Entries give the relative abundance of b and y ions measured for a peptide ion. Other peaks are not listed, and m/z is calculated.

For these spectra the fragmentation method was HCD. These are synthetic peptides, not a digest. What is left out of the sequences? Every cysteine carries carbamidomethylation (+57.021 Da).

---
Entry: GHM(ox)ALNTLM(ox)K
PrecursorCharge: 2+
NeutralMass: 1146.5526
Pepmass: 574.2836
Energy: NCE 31
peaks:
  - [147.113, 319, "y1"]
  - [195.088, 999, "b2"]
  - [294.148, 259, "y2"]
  - [342.123, 170, "b3"]
  - [413.160, 107, "b4"]
  - [526.244, 94, "b5"]
  - [545.773, 403, "y9 2+"]
  - [622.323, 215, "y5"]
  - [806.444, 250, "y7"]
  - [953.479, 377, "y8"]
  - [1001.454, 138, "b9"]

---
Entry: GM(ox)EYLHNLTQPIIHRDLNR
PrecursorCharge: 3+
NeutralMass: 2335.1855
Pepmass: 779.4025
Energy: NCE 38
peaks:
  - [175.119, 913, "y1"]
  - [205.064, 433, "b2"]
  - [334.107, 592, "b3"]
  - [402.246, 746, "y3"]
  - [517.273, 134, "y4"]
  - [567.331, 115, "y9 2+"]
  - [681.884, 553, "y11 2+"]
  - [738.426, 311, "y12 2+"]
  - [795.447, 999, "y13 2+"]
  - [810.433, 112, "y6"]
  - [863.977, 874, "y14 2+"]
  - [920.519, 162, "y15 2+"]

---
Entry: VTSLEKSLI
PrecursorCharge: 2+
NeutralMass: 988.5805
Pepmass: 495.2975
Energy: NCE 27
peaks:
  - [132.102, 245, "y1"]
  - [201.123, 717, "b2"]
  - [245.186, 36, "y2"]
  - [288.155, 23, "b3"]
  - [332.218, 9, "y3"]
  - [351.723, 18, "y6 2+"]
  - [395.239, 29, "y7 2+"]
  - [401.239, 14, "b4"]
  - [429.750, 9, "b8 2+"]
  - [445.763, 73, "y8 2+"]
  - [460.313, 154, "y4"]
  - [530.282, 26, "b5"]
  - [589.356, 324, "y5"]
  - [658.377, 252, "b6"]
  - [702.440, 193, "y6"]
  - [745.409, 116, "b7"]
  - [789.472, 999, "y7"]
  - [858.493, 116, "b8"]
  - [890.519, 339, "y8"]

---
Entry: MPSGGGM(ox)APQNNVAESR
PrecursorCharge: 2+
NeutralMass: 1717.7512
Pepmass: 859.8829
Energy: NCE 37
peaks:
  - [175.119, 86, "y1"]
  - [229.101, 62, "b2"]
  - [262.151, 285, "y2"]
  - [316.133, 88, "b3"]
  - [373.154, 14, "b4"]
  - [391.194, 85, "y3"]
  - [430.175, 14, "b5"]
  - [462.231, 194, "y4"]
  - [487.197, 19, "b6"]
  - [507.752, 102, "y9 2+"]
  - [543.270, 17, "y10 2+"]
  - [561.299, 71, "y5"]
  - [634.232, 34, "b7"]
  - [675.342, 100, "y6"]
  - [705.269, 30, "b8"]
  - [789.385, 128, "y7"]
  - [794.363, 34, "y16 2+"]
  - [917.444, 71, "y8"]
  - [930.381, 7, "b10"]
  - [1014.496, 999, "y9"]
  - [1085.533, 262, "y10"]
  - [1232.569, 10, "y11"]
  - [1289.590, 14, "y12"]
  - [1346.612, 19, "y13"]
  - [1403.633, 29, "y14"]
  - [1490.665, 35, "y15"]

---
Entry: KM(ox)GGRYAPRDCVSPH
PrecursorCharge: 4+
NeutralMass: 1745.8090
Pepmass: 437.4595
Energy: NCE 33
peaks:
  - [156.077, 999, "y1"]
  - [167.083, 6, "b3 2+"]
  - [170.584, 6, "y3 2+"]
  - [220.119, 4, "y4 2+"]
  - [253.130, 397, "y2"]
  - [273.644, 38, "b5 2+"]
  - [276.138, 9, "b2"]
  - [300.134, 8, "y5 2+"]
  - [340.162, 84, "y3"]
  - [345.184, 8, "b9 3+"]
  - [346.831, 3, "y9 3+"]
  - [357.647, 3, "y6 2+"]
  - [383.526, 52, "b10 3+"]
  - [390.181, 11, "b4"]
  - [390.695, 27, "b7 2+"]
  - [401.185, 18, "y10 3+"]
  - [435.698, 4, "y7 2+"]
  - [436.869, 143, "b11 3+"]
  - [439.230, 62, "y4"]
  - [453.219, 15, "y11 3+"]
  - [469.892, 106, "b12 3+"]
  - [472.226, 120, "y12 3+"]
  - [484.224, 177, "y8 2+"]
  - [491.233, 535, "y13 3+"]
  - [498.903, 241, "b13 3+"]
  - [519.743, 33, "y9 2+"]
  - [531.254, 19, "b14 3+"]
  - [540.245, 404, "y14 3+"]
  - [574.785, 21, "b10 2+"]
  - [599.261, 22, "y5"]
  - [601.275, 54, "y10 2+"]
  - [654.800, 12, "b11 2+"]
  - [704.335, 19, "b12 2+"]
  - [707.836, 21, "y12 2+"]
  - [709.345, 43, "b6"]
  - [747.851, 25, "b13 2+"]

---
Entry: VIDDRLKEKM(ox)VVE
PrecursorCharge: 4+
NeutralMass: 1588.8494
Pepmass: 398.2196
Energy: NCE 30
peaks:
  - [148.060, 999, "y1"]
  - [213.160, 164, "b2"]
  - [247.129, 124, "y2"]
  - [415.560, 110, "b10 3+"]
  - [421.564, 54, "y10 3+"]
  - [448.583, 57, "b11 3+"]
  - [459.906, 56, "y11 3+"]
  - [497.601, 70, "y12 3+"]
  - [549.319, 83, "b9 2+"]
  - [622.837, 572, "b10 2+"]
  - [631.842, 89, "y10 2+"]
  - [672.371, 271, "b11 2+"]
  - [689.356, 261, "y11 2+"]

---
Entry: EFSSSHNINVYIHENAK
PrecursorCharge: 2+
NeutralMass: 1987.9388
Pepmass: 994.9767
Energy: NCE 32
peaks:
  - [147.113, 110, "y1"]
  - [218.150, 143, "y2"]
  - [277.118, 108, "b2"]
  - [332.193, 496, "y3"]
  - [461.235, 519, "y4"]
  - [598.294, 999, "y5"]
  - [675.273, 218, "b6"]
  - [711.378, 274, "y6"]
  - [726.373, 124, "y12 2+"]
  - [764.863, 76, "b13 2+"]
  - [769.889, 69, "y13 2+"]
  - [789.316, 342, "b7"]
  - [829.384, 79, "b14 2+"]
  - [856.921, 127, "y15 2+"]
  - [874.442, 472, "y7"]
  - [886.405, 119, "b15 2+"]
  - [902.400, 312, "b8"]
  - [921.924, 162, "b16 2+"]
  - [973.510, 78, "y8"]
  - [1016.443, 252, "b9"]
  - [1087.553, 454, "y9"]
  - [1115.512, 207, "b10"]
  - [1200.637, 210, "y10"]
  - [1278.575, 307, "b11"]
  - [1314.680, 323, "y11"]
  - [1391.659, 287, "b12"]
  - [1451.739, 142, "y12"]
  - [1657.760, 74, "b14"]

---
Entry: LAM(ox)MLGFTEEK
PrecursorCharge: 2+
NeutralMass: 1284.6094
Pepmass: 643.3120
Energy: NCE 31
peaks:
  - [147.113, 77, "y1"]
  - [185.128, 225, "b2"]
  - [276.155, 129, "y2"]
  - [327.161, 8, "y5 2+"]
  - [332.164, 375, "b3"]
  - [405.198, 66, "y3"]
  - [463.204, 139, "b4"]
  - [506.246, 203, "y4"]
  - [551.251, 151, "y9 2+"]
  - [576.288, 45, "b5"]
  - [586.770, 42, "y10 2+"]
  - [633.310, 18, "b6"]
  - [653.314, 119, "y5"]
  - [710.336, 999, "y6"]
  - [823.420, 614, "y7"]
  - [954.460, 650, "y8"]
  - [1010.469, 7, "b9"]
  - [1101.495, 225, "y9"]
  - [1172.533, 99, "y10"]

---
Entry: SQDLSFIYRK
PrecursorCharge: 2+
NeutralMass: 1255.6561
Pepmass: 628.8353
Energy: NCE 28
peaks:
  - [147.113, 47, "y1"]
  - [216.098, 570, "b2"]
  - [303.214, 77, "y2"]
  - [331.125, 819, "b3"]
  - [363.719, 8, "y5 2+"]
  - [407.235, 33, "y6 2+"]
  - [444.209, 101, "b4"]
  - [463.777, 84, "y7 2+"]
  - [466.277, 222, "y3"]
  - [521.290, 157, "y8 2+"]
  - [531.241, 45, "b5"]
  - [555.783, 13, "b9 2+"]
  - [579.361, 233, "y4"]
  - [585.319, 105, "y9 2+"]
  - [678.309, 32, "b6"]
  - [726.430, 426, "y5"]
  - [791.393, 13, "b7"]
  - [813.462, 999, "y6"]
  - [926.546, 419, "y7"]
  - [1041.573, 972, "y8"]
  - [1110.558, 36, "b9"]

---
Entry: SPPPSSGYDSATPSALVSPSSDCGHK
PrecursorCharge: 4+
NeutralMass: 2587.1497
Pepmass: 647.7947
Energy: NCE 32
peaks:
  - [147.113, 110, "y1"]
  - [185.092, 879, "b2"]
  - [282.145, 141, "b3"]
  - [284.172, 90, "y2"]
  - [444.187, 767, "y8 2+"]
  - [487.703, 268, "y9 2+"]
  - [501.224, 182, "y4"]
  - [537.238, 61, "y10 2+"]
  - [610.283, 75, "b7"]
  - [616.251, 65, "y5"]
  - [629.298, 162, "y12 2+"]
  - [679.306, 101, "y20 3+"]
  - [703.283, 271, "y6"]
  - [721.341, 107, "y14 2+"]
  - [790.315, 518, "y7"]
  - [887.368, 999, "y8"]
  - [888.373, 703, "b9"]
  - [974.400, 652, "y9"]
  - [975.405, 537, "b10"]
  - [1046.443, 60, "b11"]
  - [1073.468, 235, "y10"]
  - [1186.552, 108, "y11"]